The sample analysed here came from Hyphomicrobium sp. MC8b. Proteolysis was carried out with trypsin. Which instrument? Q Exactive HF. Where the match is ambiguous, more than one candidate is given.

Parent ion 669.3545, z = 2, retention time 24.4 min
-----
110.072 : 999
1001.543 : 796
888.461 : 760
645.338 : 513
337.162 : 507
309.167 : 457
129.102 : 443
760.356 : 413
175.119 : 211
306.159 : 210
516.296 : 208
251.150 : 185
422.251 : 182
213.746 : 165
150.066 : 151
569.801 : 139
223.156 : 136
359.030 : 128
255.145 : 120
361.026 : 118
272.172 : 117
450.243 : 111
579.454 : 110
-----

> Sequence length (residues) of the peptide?
The peptide is 12 residues long.

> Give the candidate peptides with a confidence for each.
GAAHLKDEIMPR (prob. 99%)

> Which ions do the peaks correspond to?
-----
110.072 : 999 [Imm-H]
1001.543 : 796 [y8]
888.461 : 760 [y7]
645.338 : 513 [y5]
337.162 : 507 [b4]
309.167 : 457 [a4]
129.102 : 443 [?]
760.356 : 413 [?]
175.119 : 211 [y1]
306.159 : 210 [?]
516.296 : 208 [y4]
251.150 : 185 [internal HL]
422.251 : 182 [a5]
213.746 : 165 [?]
150.066 : 151 [?]
569.801 : 139 [y9++]
223.156 : 136 [internal HL-CO]
359.030 : 128 [?]
255.145 : 120 [y2-NH3]
361.026 : 118 [?]
272.172 : 117 [y2]
450.243 : 111 [b5]
579.454 : 110 [?]
-----

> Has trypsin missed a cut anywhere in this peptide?
1: after K6.

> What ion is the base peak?
m/z: 110.072 | Ion: Imm-H | Description: the immonium ion of histidine